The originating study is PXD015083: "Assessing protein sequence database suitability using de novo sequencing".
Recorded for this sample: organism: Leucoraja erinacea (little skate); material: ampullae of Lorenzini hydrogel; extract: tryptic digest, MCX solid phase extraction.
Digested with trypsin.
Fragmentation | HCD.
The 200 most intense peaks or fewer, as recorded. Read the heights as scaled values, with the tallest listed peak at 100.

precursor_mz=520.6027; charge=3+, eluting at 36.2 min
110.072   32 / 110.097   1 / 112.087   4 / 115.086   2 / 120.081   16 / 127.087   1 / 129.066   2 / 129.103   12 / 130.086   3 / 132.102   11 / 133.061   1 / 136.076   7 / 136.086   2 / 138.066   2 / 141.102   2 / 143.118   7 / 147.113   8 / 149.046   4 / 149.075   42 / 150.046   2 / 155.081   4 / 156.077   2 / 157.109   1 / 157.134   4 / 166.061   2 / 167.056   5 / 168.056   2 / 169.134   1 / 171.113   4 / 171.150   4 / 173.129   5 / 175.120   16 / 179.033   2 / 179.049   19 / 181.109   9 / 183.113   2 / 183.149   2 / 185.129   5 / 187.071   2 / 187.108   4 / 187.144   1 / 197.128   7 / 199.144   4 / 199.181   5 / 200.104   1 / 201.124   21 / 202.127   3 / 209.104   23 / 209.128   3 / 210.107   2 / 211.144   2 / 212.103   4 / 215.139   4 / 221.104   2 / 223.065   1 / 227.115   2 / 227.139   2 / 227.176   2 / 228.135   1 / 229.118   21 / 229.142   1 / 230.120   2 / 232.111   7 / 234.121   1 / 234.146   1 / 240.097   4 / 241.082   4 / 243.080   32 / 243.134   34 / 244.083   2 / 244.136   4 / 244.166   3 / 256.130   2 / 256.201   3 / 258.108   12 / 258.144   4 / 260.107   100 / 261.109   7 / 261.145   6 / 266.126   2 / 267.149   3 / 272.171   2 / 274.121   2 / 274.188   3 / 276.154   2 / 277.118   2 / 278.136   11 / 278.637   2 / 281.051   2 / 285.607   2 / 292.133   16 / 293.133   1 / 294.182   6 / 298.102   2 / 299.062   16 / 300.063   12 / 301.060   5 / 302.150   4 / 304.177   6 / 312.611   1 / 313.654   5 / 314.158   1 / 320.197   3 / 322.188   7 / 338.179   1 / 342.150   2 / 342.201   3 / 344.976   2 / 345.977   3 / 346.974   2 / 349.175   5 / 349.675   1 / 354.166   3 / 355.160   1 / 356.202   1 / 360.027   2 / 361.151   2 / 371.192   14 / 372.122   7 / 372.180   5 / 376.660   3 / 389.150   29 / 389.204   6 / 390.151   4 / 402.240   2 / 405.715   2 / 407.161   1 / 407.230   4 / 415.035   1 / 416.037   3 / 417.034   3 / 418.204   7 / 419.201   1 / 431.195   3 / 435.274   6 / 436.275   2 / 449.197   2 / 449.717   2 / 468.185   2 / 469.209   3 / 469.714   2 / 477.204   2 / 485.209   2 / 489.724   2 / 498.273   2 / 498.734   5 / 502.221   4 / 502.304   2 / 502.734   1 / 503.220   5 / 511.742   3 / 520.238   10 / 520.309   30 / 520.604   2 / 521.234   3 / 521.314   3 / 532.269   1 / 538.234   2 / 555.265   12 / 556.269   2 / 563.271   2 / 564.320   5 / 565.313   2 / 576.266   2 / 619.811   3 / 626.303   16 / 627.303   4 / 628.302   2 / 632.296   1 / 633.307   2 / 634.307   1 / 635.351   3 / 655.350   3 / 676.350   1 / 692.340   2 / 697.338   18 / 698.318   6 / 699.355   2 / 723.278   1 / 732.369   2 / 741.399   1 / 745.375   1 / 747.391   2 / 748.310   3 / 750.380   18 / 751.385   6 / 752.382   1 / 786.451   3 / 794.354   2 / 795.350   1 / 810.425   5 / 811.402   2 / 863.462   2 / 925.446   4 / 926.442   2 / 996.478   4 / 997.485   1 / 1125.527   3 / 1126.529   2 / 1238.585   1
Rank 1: not identified